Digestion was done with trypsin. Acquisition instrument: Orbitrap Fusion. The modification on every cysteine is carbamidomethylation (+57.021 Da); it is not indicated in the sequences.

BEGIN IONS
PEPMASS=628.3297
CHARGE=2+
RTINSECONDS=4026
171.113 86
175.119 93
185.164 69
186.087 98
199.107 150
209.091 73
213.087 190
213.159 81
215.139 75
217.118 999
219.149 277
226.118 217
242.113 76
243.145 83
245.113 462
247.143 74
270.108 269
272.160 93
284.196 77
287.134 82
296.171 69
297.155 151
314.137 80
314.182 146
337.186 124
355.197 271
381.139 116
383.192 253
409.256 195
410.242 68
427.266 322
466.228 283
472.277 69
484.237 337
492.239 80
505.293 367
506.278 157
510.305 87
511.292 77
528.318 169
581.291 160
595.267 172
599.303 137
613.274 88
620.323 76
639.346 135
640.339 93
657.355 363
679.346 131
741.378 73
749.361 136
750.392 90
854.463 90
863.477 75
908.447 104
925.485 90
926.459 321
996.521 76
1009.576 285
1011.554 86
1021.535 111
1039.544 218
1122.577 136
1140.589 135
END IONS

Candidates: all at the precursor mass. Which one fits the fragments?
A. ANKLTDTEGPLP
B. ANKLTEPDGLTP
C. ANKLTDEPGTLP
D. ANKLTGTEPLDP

It is B, ANKLTEPDGLTP.

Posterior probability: 99%
Peaks accounted for: {"171.113": "internal GL", "186.087": "b2+", "199.107": "y2-H2O+", "213.087": "internal PD", "215.139": "internal LT", "217.118": "y2+", "243.145": "internal NK", "270.108": "internal PDG", "272.160": "internal GLT", "296.171": "b3-H2O+", "297.155": "b3-NH3+", "314.182": "b3+", "383.192": "internal PDGL", "409.256": "b4-H2O+", "410.242": "b4-NH3+", "427.266": "b4+", "472.277": "internal KLTE", "484.237": "y5-H2O+", "510.305": "b5-H2O+", "511.292": "b5-NH3+", "528.318": "b5+", "581.291": "y6-H2O+", "599.303": "y6+", "639.346": "b6-H2O+", "657.355": "b6+", "908.447": "b9-H2O+", "926.459": "b9+", "1021.535": "b10-H2O+", "1039.544": "b10+", "1122.577": "b11-H2O+", "1140.589": "b11+"}